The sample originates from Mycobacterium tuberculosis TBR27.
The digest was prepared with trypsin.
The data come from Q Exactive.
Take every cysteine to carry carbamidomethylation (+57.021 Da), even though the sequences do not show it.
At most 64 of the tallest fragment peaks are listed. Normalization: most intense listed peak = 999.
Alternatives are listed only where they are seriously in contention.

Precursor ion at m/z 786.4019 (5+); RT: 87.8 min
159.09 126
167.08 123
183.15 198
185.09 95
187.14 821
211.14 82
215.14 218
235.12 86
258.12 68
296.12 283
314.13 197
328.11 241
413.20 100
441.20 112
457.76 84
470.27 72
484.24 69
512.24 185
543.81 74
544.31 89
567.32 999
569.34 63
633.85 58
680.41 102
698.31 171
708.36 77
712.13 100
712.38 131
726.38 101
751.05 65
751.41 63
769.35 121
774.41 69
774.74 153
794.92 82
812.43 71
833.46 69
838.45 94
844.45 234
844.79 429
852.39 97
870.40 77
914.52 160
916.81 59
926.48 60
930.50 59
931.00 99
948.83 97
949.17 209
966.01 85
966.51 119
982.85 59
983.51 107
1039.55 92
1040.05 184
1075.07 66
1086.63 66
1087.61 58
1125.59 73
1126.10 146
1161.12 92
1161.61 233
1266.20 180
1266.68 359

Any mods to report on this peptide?
No, there is none to report.

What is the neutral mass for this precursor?
The calculation (m/z − 1.00728) × 5 returns 3926.973 Da.

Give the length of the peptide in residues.
Number of residues: 37.

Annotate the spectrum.
470.27 [y4]; 567.32 [y5]; 680.41 [y6]; 914.52 [y8]; 457.76 [y8++]; 543.81 [y10++]; 794.92 [y14++]; 838.45 [y15++]; 930.50 [y17++]; 966.01 [y18++]; 1039.55 [y19++]; 1075.07 [y20++]; 1125.59 [y21++]; 1161.12 [y22++]; 774.41 [y22+++]; 1266.20 [y24++]; 844.45 [y24+++]; 948.83 [y27+++]; 215.14 [b2]; 708.36 [b7-H2O]; 187.14 [a2]; 167.08 [int. PS-H2O]; 183.15 [int. LP-CO]; 185.09 [int. PS]; 211.14 [int. LP]; 235.12 [int. PH]; 258.12 [int. AW]; 296.12 [int. PSE-H2O]; 314.13 [int. PSE]; 328.11 [int. PDD]; 441.20 [int. LPDD]; 512.24 [int. PDDLA]; 698.31 [int. PDDLAW]; 159.09 [imm(W)]; 544.31 [y10++ M+1]; 774.74 [y22+++ M+1]; 844.79 [y24+++ M+1]; 931.00 [y17++ M+1]; 949.17 [y27+++ M+1]; 966.51 [y18++ M+1]; 1040.05 [y19++ M+1]; 1126.10 [y21++ M+1]; 1161.61 [y22++ M+1]; 1266.68 [y24++ M+1]

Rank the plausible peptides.
TLPDDLAWATPSEPIATAFAALSHHLDTAPHLPPPTR
Confidence: fairly confident, 90%

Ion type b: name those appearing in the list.
b2.

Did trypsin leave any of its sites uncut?
The peptide contains none.